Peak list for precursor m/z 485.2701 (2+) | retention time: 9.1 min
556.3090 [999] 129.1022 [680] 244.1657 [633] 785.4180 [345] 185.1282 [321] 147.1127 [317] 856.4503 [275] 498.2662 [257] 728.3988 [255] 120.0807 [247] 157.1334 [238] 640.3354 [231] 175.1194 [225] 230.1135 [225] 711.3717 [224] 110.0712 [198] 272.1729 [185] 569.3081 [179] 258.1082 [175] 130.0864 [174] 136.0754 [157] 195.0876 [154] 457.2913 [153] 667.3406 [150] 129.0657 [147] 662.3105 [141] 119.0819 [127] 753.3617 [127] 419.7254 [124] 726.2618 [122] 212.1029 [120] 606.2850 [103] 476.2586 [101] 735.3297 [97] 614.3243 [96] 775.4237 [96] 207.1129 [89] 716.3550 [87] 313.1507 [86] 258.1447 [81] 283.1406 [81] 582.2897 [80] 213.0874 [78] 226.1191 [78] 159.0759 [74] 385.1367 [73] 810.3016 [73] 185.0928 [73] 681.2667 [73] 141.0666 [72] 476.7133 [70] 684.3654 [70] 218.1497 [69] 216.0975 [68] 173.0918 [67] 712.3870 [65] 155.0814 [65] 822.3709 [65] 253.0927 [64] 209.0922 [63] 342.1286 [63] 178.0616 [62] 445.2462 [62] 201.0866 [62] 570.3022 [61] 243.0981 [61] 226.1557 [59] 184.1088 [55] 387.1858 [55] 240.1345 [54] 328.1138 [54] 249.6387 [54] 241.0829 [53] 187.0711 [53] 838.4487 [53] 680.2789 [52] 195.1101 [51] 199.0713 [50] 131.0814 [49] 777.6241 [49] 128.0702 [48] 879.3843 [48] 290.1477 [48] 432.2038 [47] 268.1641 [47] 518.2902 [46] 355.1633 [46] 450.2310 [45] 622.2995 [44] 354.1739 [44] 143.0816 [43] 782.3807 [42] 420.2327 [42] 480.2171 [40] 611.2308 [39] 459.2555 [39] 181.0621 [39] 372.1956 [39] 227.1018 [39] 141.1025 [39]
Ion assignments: 147.1127 y1 +K; 244.1657 y2 +P; 459.2555 y4 +TN; 556.3090 y5 +P; 684.3654 y6 +Q; 785.4180 y7 +T; 856.4503 y8 +A; 185.1282 b2 +IA; 129.1022 y1-18; 130.0864 y1-17; 226.1557 y2-18; 667.3406 y6-17; 838.4487 y8-18; 419.7254 y8-18^2+; 268.1641 b3-18; 157.1334 a2; 313.1507 PTN internal
Potential peptides:
1) IATQPTNPK: 90%
Formula: C42H72N12O14 | Theoretical neutral mass: 968.5291 Da | Matched intensity: 38% | Protein's organism: Mus musculus | Measured neutral mass: 968.526 Da | Residues whose order the peaks leave open: T6-N7

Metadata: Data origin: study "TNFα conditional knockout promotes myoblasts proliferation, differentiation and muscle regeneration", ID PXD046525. Origin (species): Mus musculus. Sample conditions: material: primary myoblasts; genotype: floxed control (Tnf flox); time: 2 days differentiation; extract: cytoplasmic protein fraction. The protease here was trypsin. Mass spectrometer Orbitrap Exploris 480, fragmentation HCD.